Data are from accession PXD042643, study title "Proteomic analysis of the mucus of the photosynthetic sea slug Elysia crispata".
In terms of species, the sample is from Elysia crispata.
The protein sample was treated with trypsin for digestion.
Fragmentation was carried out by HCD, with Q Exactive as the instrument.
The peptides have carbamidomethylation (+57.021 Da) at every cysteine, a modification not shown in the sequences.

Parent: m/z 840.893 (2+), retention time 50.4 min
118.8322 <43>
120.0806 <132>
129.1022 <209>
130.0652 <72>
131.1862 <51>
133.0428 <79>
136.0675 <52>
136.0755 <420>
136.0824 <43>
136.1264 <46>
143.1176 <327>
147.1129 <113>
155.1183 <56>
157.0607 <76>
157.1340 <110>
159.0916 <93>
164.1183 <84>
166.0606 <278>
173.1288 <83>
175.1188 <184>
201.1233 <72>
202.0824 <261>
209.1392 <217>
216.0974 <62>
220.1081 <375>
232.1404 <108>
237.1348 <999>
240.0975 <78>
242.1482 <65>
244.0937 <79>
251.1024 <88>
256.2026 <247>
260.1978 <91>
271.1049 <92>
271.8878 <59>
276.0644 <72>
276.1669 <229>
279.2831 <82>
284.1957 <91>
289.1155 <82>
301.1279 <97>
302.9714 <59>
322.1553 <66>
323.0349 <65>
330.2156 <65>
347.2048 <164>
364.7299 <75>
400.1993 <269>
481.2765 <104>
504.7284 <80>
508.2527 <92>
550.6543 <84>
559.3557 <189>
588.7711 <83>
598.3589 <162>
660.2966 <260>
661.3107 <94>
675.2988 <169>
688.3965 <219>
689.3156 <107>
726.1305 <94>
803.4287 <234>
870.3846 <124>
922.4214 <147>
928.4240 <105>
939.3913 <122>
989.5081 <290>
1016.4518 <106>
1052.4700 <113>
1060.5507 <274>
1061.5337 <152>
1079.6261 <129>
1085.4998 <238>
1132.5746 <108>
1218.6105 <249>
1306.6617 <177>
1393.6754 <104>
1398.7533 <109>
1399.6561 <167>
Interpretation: SNSSSSAAWDELVTAR, secure
Calculated mass: 1679.7751 Da | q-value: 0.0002 | From protein: Lamin (RRG08_045260, A0AAE1A198) | Measured neutral mass: 1679.771 Da
Fragment assignments: 159.0916 is W immonium; 175.1188 is y1; 202.0824 is b2; 271.1049 is b3-H2O; 289.1155 is b3; 347.2048 is y3; 559.3557 is y5; 688.3965 is y6; 803.4287 is y7; 989.5081 is y8; 1060.5507 is y9; 1218.6105 is y11